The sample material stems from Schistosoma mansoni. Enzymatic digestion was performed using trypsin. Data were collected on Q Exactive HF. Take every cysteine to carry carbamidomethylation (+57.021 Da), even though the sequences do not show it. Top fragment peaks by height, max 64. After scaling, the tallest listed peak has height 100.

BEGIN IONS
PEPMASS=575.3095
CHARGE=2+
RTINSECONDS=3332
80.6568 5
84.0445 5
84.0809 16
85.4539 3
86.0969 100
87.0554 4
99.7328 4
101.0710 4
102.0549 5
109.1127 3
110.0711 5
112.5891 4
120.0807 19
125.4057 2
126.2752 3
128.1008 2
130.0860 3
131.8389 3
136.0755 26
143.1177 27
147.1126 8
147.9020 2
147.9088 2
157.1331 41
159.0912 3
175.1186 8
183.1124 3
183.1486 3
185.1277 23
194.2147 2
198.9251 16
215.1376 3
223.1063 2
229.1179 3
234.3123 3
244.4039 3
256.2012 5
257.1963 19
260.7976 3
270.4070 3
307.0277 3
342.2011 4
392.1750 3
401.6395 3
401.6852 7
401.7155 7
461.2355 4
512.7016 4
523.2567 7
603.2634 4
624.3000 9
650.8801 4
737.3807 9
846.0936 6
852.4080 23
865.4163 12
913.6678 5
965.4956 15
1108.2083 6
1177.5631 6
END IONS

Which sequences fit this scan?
{"ALLDLYNEAK": "99%"}

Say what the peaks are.
84.0445: Imm-E-H2O, 84.0809: Imm-K-NH3, 86.0969: Imm-L/I, 87.0554: Imm-N, 102.0549: Imm-E, 130.0860: y1-NH3, 136.0755: Imm-Y, 147.1126: y1, 157.1331: a2, 185.1277: b2, 229.1179: internal-LD, 342.2011: internal-LLD, 461.2355: y4, 624.3000: y5, 737.3807: y6, 852.4080: y7, 965.4956: y8

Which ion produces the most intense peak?
The peak at m/z 86.0969 comes from Imm-L/I, that is, the immonium ion of leucine or isoleucine.

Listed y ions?
y1, y4, y5, y6, y7 and y8.

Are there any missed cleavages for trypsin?
It has none.